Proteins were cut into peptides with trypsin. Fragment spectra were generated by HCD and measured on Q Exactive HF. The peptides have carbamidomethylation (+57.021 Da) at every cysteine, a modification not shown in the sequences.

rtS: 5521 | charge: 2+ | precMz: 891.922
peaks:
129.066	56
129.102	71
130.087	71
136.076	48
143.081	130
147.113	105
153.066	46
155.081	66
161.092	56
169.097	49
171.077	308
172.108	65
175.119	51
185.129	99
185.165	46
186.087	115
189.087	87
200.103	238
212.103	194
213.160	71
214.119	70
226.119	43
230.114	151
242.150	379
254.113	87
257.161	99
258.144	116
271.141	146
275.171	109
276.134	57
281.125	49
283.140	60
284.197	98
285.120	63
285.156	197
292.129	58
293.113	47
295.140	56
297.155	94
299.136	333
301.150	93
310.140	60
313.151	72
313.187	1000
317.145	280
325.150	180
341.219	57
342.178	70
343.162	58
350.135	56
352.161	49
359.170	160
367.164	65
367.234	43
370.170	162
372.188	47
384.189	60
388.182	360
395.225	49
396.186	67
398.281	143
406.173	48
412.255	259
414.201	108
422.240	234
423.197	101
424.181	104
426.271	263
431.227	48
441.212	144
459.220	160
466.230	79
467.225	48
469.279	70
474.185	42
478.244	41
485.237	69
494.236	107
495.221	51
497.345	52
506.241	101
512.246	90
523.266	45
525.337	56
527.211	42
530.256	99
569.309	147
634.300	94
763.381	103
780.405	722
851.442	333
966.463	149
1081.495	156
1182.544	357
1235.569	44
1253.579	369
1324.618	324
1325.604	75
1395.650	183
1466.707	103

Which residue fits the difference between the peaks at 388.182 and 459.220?
With a residue mass of 71.037, alanine (A) matches the gap of 71.038.

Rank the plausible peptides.
STQAAAATDDAPNFFQK
Certainty: 99%

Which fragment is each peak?
- y6, 780.405
- y11, 1253.579
- b4, 388.182
- y10, 1182.544
- y7, 851.442
- b3-H2O, 299.136
- y12, 1324.618
- b2-H2O, 171.077
- b3, 317.145
- int(QA), 200.103
- y3, 422.240
- int(AAAA), 285.156
- int(PN), 212.103
- y13, 1395.650
- b4-H2O, 370.170
- b5, 459.220
- int(PNF), 359.170
- y9, 1081.495
- int(TQ), 230.114
- y8, 966.463
- y4, 569.309
- int(QAA), 271.141
- b5-H2O, 441.212
- int(AA), 143.081
- y2-NH3, 258.144
- y2, 275.171
- y1, 147.113
- y6-NH3, 763.381
- int(PNFF), 506.241
- y2-H2O, 257.161
- b6, 530.256
- int(PNFFQ), 634.300
- int(TQA), 301.150
- b6-H2O, 512.246
- b2, 189.087
- y1-NH3, 130.087
- y1-H2O, 129.102
- int(QAAA), 342.178
- int(AAA), 214.119
- int(QA-CO), 172.108
- int(APN), 283.140
- int(FQ), 276.134
- a2, 161.092
- int(AP), 169.097
- a5, 431.227
- int(TQAA), 372.188
- y11-H2O, 1235.569

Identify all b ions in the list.
b2, b3, b4, b5 and b6.